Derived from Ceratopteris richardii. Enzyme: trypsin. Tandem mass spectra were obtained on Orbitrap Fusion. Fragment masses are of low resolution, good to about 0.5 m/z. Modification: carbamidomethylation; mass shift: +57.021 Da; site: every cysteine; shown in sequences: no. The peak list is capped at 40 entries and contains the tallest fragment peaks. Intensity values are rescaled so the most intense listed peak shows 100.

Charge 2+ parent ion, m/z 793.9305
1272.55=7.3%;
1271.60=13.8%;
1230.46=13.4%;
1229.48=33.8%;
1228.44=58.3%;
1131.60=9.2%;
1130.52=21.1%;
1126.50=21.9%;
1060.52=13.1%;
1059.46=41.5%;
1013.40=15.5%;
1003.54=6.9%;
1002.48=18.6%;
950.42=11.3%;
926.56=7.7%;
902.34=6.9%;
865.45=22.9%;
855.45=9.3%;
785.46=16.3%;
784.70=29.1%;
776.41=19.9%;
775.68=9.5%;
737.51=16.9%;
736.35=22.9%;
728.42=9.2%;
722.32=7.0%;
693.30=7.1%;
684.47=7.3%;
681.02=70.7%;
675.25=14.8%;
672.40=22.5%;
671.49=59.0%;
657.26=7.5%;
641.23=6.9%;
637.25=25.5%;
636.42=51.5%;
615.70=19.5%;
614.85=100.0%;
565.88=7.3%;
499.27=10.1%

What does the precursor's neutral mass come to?
Take the m/z, subtract 1.00728, multiply what remains by 2, and you get 1585.846 Da.

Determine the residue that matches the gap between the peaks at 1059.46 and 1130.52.
Observed 71.06, residue mass 71.04, matched to alanine (A).

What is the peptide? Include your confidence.
LLTEAGHEVTLFTR
Match probability: 99%
Alternatives: none

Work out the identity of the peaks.
- 565.88: y10++
- 681.02: y12++
- 722.32: b7
- 728.42: y13-H2O++
- 736.35: y6
- 784.70: precursor-H2O++
- 865.45: y7
- 950.42: b9
- 1002.48: y8
- 1003.54: y8 isotope
- 1059.46: y9
- 1060.52: y9 isotope
- 1130.52: y10
- 1131.60: y10 isotope

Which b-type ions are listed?
b7 and b9.

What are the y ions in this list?
y6, y7, y8, y9, y10 and y12.

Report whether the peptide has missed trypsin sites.
Zero.

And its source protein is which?
NAD-dependent epimerase/dehydratase domain-containing protein (KP509_11G048000, A0A8T2TU57), residues 92 to 105.